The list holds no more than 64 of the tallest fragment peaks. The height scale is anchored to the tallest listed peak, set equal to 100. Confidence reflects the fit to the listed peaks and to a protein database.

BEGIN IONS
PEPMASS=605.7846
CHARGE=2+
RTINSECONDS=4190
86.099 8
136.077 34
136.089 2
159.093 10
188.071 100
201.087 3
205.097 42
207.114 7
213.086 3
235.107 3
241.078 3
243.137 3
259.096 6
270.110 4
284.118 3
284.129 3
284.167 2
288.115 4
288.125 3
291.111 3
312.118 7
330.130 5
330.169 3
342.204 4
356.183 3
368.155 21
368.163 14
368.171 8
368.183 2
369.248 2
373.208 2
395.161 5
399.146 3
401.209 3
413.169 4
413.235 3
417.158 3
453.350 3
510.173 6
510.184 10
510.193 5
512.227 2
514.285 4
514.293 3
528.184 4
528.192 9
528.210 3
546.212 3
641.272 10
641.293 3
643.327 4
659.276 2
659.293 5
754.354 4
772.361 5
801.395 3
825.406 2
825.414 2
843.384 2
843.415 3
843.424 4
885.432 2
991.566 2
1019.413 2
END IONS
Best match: EEATDLLAYW [high, 99%]
Chemical formula: C56H79N11O19
Calculated mass: 1209.5554 Da
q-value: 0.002
Protein match: Protein phosphatase Slingshot homolog 2 (SSH2, Q76I76)
Observed mass: 1209.555 Da
Residues whose order the peaks leave open: T4-D5
Fragment annotation: 205.10 is y1, 136.08 is immonium Y, 368.16 is y2, 641.27 is b6-H2O, 159.09 is immonium W, 528.19 is b5-H2O, 86.10 is immonium L/I, 312.12 is b3-H2O, 259.10 is b2, 330.13 is b3, 659.29 is b6, 772.36 is b7, 754.35 is b7-H2O, 413.17 is b4-H2O, 342.20 is internal DLL, 546.21 is b5, 843.42 is b8, 401.21 is internal ATDL, 241.08 is b2-H2O, 330.17 is internal TDL, 825.41 is b8-H2O

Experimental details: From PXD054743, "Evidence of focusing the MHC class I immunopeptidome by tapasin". Sample species: Homo sapiens. Experimental condition: strain: LCL 721.220; material: B-lymphoblast cell line; genotype: HLA-B*44:05 with tapasin; extract: MHC class I immunoaffinity purified peptides, acid eluted; fraction: 1. These are peptides measured without any protease digest. The instrument was TripleTOF 5600.